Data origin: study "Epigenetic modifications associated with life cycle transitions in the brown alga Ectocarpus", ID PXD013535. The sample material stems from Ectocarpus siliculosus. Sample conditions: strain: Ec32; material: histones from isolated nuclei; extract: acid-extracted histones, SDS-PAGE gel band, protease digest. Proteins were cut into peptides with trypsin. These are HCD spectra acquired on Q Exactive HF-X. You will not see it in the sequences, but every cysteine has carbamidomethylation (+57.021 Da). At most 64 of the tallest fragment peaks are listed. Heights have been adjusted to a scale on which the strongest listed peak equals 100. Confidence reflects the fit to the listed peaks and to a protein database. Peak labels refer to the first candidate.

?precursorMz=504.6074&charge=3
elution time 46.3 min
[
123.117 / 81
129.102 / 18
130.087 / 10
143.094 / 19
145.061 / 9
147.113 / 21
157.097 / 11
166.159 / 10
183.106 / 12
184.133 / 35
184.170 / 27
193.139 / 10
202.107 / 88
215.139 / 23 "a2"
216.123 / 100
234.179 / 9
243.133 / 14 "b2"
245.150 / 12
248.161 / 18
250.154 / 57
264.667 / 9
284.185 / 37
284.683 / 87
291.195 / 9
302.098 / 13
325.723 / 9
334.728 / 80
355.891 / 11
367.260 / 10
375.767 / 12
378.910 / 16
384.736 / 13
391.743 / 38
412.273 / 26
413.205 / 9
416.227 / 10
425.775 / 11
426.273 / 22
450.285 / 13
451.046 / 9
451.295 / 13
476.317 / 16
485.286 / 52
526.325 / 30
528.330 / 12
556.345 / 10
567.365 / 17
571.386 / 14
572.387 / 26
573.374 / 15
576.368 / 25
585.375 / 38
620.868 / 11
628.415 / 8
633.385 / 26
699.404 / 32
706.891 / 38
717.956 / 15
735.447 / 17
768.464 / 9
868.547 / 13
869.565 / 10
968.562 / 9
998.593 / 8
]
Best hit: LEELTAHTTELVR, probability 60% or none of these, probability 40%